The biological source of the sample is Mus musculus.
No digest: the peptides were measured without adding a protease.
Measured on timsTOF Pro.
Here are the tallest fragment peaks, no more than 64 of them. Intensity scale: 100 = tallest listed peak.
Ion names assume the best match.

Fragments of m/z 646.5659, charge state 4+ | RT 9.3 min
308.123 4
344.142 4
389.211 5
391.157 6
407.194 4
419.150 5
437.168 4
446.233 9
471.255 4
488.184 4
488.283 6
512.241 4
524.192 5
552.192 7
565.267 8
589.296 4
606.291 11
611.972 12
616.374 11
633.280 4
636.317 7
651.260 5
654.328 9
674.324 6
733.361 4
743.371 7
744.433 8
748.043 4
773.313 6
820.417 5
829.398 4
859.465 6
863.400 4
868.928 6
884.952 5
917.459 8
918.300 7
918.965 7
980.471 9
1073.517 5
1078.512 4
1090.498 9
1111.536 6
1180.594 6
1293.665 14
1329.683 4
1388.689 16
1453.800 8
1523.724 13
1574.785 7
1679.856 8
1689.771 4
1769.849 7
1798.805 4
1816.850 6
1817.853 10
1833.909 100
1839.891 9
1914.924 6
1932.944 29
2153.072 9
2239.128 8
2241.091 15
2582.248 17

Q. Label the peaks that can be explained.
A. y17+ (1833.909) | y13+ (1388.689) | y17+++ (611.972) | y6+ (616.374) | y20+ (2153.072) | y15+ (1679.856) | y7+ (744.433) | y17++ (917.459) | y11+ (1180.594) | y21-H2O++ (1111.536) | y8+ (859.465) | y5+ (488.283) | y16++ (868.928) | b6+ (651.260) | y4+ (389.211) | int. ESGY (437.168) | b3+ (344.142) | int. SGY (308.123) | y5-NH3+ (471.255) | int. SGYV (407.194)

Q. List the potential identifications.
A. VDESGYVPGYKHAGTYDQKVQGGK
Conf.: almost certain
Other candidates: nothing close